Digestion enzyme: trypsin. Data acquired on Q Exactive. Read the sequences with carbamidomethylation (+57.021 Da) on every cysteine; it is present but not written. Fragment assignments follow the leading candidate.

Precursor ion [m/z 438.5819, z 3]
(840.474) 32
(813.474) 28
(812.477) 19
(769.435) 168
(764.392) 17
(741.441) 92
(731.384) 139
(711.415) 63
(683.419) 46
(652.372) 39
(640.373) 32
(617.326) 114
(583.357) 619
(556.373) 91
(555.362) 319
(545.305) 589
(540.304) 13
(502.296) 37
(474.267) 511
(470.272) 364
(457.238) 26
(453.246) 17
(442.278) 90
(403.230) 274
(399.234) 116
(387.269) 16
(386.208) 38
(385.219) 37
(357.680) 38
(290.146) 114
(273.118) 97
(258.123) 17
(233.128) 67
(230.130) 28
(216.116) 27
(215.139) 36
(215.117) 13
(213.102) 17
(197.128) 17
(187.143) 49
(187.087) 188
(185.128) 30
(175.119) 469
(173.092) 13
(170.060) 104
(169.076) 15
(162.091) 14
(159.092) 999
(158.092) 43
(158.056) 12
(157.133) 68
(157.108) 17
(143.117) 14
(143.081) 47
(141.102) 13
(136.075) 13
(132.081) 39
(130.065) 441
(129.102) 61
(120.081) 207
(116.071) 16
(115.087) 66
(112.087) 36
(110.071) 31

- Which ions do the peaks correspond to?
  175.119: y1
290.146: y2
403.230: y3
474.267: y4
545.305: y5
731.384: y6
399.234: b3
470.272: b4
583.357: b5
769.435: b6
385.219: b6^2
840.474: b7
157.108: y1-H2O
158.092: y1-NH3
273.118: y2-NH3
386.208: y3-NH3
457.238: y4-NH3
357.680: y6-NH3^2
453.246: b4-NH3
442.278: a4
555.362: a5
741.441: a6
812.477: a7
115.087: internal AA-CO
143.081: internal AA
157.133: internal AL-CO
185.128: internal AL
230.130: internal WA-CO
258.123: internal WA
112.087: Imm-R-NH3
159.092: Imm-W

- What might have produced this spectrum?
  RIEALWAAIDR
P(correct): 99%